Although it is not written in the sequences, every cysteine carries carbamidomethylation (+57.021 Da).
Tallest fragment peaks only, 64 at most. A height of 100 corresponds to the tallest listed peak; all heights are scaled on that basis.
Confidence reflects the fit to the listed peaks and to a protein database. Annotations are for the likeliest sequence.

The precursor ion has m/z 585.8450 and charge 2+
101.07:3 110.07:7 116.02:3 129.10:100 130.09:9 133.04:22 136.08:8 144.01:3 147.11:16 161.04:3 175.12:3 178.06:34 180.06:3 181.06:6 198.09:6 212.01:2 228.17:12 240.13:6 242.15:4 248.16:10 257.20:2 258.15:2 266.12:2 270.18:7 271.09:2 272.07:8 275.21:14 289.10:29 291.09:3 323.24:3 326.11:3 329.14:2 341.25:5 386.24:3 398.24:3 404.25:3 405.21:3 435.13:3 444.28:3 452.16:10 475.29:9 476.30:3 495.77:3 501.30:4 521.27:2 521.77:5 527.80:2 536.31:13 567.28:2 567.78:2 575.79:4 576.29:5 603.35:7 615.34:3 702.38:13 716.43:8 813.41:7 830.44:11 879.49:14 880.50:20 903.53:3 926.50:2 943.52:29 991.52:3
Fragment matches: 147.11 -> y1 +K; 248.16 -> y2 +T; 444.28 -> y4 +PV; 501.30 -> y5 +G; 615.34 -> y6 +N; 702.38 -> y7 +S; 830.44 -> y8 +Q; 943.52 -> y9 +L; 536.31 -> y10++ +K; 228.17 -> b2 +VK; 341.25 -> b3 +L; 129.10 -> y1-H2O; 130.09 -> y1-NH3; 242.15 -> y5-H2O++; 813.41 -> y8-NH3; 527.80 -> y10-NH3++; 323.24 -> b3-H2O; 101.07 -> imm Q
Proposed peptide: VKLQSNGPVTK (prob. 99%)
Modified residues: none | Formula: C51H91N15O16 | Calculated mass: 1169.6768 Da | Precursor mass error: -1.2 ppm | Share of listed intensity explained: 45% | Cleavages seen: 9 of 10 | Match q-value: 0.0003

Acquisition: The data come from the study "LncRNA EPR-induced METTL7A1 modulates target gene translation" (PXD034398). Taxonomy: Mus musculus. Protein digestion was performed with trypsin. The mass spectrometer was Q Exactive.